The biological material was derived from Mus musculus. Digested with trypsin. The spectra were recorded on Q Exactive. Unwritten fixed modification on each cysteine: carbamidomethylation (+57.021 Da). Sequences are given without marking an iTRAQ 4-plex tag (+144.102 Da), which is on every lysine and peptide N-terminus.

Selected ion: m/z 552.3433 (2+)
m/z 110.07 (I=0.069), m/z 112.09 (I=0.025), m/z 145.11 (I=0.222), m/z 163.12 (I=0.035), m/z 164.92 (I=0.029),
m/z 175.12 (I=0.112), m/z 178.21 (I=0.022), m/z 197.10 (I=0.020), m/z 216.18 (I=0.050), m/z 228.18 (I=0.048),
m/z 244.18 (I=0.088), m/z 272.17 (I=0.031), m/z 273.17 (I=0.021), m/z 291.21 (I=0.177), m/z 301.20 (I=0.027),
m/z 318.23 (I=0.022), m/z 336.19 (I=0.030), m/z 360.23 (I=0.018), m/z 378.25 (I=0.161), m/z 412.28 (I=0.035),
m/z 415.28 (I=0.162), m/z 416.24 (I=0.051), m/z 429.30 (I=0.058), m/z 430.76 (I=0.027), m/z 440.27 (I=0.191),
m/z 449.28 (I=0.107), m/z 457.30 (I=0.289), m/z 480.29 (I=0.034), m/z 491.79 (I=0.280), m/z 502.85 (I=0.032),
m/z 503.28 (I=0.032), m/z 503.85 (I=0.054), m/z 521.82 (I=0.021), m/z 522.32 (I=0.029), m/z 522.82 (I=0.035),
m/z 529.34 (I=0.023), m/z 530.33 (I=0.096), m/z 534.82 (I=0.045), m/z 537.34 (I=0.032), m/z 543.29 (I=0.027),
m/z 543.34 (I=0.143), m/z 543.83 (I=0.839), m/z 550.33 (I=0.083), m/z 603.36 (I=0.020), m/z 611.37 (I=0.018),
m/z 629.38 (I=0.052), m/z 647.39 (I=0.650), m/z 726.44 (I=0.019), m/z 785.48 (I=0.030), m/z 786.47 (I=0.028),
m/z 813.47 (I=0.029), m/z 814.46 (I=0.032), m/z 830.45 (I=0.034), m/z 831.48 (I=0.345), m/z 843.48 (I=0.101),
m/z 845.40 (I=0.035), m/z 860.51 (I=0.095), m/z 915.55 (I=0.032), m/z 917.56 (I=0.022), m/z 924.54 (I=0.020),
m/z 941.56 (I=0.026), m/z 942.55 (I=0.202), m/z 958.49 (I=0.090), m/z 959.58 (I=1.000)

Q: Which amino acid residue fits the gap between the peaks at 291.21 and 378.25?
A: With a residue mass of 87.03, serine (S) matches the gap of 87.04.

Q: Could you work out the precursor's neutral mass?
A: From (m/z − 1.00728) × 2 we get 1102.672 Da.

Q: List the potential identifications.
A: VGRPTASK
Probability correct: 99%
Alternative assignments: none

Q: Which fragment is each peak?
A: 543.83 p-NH3^2; 647.39 y5; 457.30 b3; 145.11 cleaved tag; 440.27 b3-NH3; 291.21 y1; 378.25 y2; 543.34 p-H2O^2; 449.28 y3; 843.48 y7-NH3; 860.51 y7; 244.18 b1; 550.33 y4; 429.30 a3; 629.38 y5-H2O; 216.18 a1; 785.48 y6-H2O; 813.47 b7; 301.20 b2; 430.76 y7^2; 112.09 imm. R-NH3; 726.44 b6; 360.23 y2-H2O

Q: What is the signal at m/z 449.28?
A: At m/z 449.28 the ion is y3, which denotes the last 3 residues (ASK), charge 1+.

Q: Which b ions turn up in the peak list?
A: b1, b2, b3, b6 and b7.

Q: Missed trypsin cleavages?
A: None.